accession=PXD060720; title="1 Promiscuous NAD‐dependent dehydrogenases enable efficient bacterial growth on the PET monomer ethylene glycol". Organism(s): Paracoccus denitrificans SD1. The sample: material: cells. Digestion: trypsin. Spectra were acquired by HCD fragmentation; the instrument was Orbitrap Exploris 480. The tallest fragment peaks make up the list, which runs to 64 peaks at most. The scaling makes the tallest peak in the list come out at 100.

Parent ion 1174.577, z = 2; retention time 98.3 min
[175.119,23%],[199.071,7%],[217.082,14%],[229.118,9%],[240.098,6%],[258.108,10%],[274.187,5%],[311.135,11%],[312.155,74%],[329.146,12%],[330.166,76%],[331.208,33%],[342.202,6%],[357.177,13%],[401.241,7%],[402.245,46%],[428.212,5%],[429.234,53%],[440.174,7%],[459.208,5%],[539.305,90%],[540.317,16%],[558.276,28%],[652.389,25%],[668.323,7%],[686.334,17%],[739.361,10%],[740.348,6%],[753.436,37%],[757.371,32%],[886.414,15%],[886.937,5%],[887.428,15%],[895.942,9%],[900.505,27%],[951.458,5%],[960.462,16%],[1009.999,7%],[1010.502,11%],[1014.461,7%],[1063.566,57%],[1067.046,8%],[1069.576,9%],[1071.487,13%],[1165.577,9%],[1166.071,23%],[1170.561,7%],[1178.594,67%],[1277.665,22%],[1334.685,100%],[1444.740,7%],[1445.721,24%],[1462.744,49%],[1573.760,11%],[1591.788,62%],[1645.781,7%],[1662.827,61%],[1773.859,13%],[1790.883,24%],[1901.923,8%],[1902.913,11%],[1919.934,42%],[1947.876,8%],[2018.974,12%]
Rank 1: DTLVEQAEQGVDYFTIHAGVR
Est. probability: 99%
Runners-up: n/a
Explained intensity: 96% | Bond coverage: 19 of 20 | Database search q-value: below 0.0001 | Protein's organism: Paracoccus denitrificans
Assigned peaks:
1334.69,y12
539.31,y5
330.17,b3
312.16,b3-18
1178.59,y10
1591.79,y14
1662.83,y15
1063.57,y9
429.23,b4
1462.74,y13
402.25,y4
1919.93,y17
753.44,y7
331.21,y3
757.37,b7
558.28,b5
900.51,y8
652.39,y6
1790.88,y16
1445.72,y13-17
1166.07,precursor-17(2+)
175.12,y1
1277.67,y11
686.33,b6
960.46,y17(2+)
887.43,y16-17(2+)
886.41,b8
217.08,b2
357.18,int VEQ
1773.86,y16-17
1071.49,b10
2018.97,y18
329.15,int EQA
311.14,int EQA-18
1573.76,y14-18
1902.91,y17-18 isotope
1010.50,y18(2+) isotope
739.36,b7-18
258.11,int EQ
895.94,y16(2+)
229.12,int VE
1165.58,precursor-18(2+)
1901.92,y17-18
1444.74,y13-18
1170.56,b11
199.07,b2-18
401.24,a4
668.32,b6-18
1010.00,y18(2+)
1645.78,y15-17
740.35,b7-17
342.20,int LVE
240.10,int EQ-18
428.21,int VEQA
274.19,y2
951.46,y17-18(2+)
886.94,y16-18(2+)